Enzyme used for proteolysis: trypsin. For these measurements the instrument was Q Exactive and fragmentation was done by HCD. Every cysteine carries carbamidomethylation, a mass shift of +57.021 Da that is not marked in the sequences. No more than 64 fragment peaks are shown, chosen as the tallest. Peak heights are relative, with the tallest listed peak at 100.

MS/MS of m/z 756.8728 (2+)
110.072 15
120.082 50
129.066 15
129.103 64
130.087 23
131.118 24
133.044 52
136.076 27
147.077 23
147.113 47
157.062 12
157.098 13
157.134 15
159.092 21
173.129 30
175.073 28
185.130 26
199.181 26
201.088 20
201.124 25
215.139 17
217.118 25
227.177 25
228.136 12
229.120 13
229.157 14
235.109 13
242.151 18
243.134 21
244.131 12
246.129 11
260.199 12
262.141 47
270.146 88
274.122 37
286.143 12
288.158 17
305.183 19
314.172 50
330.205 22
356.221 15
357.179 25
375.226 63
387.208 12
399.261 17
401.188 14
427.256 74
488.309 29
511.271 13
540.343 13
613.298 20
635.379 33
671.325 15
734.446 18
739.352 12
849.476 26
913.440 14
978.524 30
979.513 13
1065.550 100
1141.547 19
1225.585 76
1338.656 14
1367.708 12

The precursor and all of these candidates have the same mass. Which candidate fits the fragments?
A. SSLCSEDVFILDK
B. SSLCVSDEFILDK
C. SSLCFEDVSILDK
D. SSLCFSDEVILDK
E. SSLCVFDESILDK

SSLCSEDVFILDK, choice A.

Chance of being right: 99%
Fragment annotation:
| m/z | ion |
|---|---|
| 147.113 | y1+ |
| 262.141 | y2+ |
| 375.226 | y3+ |
| 488.309 | y4+ |
| 635.379 | y5+ |
| 734.446 | y6+ |
| 849.476 | y7+ |
| 978.524 | y8+ |
| 1065.550 | y9+ |
| 1225.585 | y10+ |
| 613.298 | y10++ |
| 1338.656 | y11+ |
| 175.073 | b2+ |
| 288.158 | b3+ |
| 129.103 | y1-H2O+ |
| 130.087 | y1-NH3+ |
| 244.131 | y2-H2O+ |
| 157.062 | b2-H2O+ |
| 270.146 | b3-H2O+ |
| 147.077 | a2+ |
| 173.129 | internal-SL-CO |
| 199.181 | internal-IL-CO |
| 201.124 | internal-SL |
| 227.177 | internal-IL |
| 229.120 | internal-LD |
| 246.129 | internal-LC-CO |
| 274.122 | internal-LC |
| 120.082 | imm(F) |
| 133.044 | imm(C(cam)) |